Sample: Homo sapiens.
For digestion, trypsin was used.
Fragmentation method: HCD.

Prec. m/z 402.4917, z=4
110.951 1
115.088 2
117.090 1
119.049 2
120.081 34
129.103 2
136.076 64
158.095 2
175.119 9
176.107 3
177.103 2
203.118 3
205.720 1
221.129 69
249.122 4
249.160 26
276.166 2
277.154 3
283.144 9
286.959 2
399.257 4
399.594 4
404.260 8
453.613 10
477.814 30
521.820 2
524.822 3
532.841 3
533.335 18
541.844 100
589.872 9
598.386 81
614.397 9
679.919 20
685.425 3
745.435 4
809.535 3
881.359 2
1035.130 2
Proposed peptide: TFYLQLRAPLKTR (prob. 0.99)
Molecular formula: C75H123N21O18
Calculated monoisotopic mass: 1605.9355 Da
Precursor mass error: +1.4 ppm
Bond coverage: 9 of 12
From protein: Golgi-associated RAB2 interactor protein 5A (GARIN5A, Q6IPT2)
Protein's organism: Homo sapiens
Residues whose order the peaks leave open: T1-F2, L6-R7, P9-L10
Explained peaks: 175.119 = y1, 276.166 = y2, 404.260 = y3, 614.397 = y5, 685.425 = y6, 477.814 = y8^2, 541.844 = y9^2, 598.386 = y10^2, 399.257 = y10^3, 679.919 = y11^2, 453.613 = y11^3, 249.122 = b2, 158.095 = y1-NH3, 532.841 = y9-H2O^2, 533.335 = y9-NH3^2, 589.872 = y10-NH3^2, 221.129 = a2, 249.160 = int(YL-CO), 277.154 = int(YL), 120.081 = Imm-F, 136.076 = Imm-Y, 399.594 = y10^3 iso1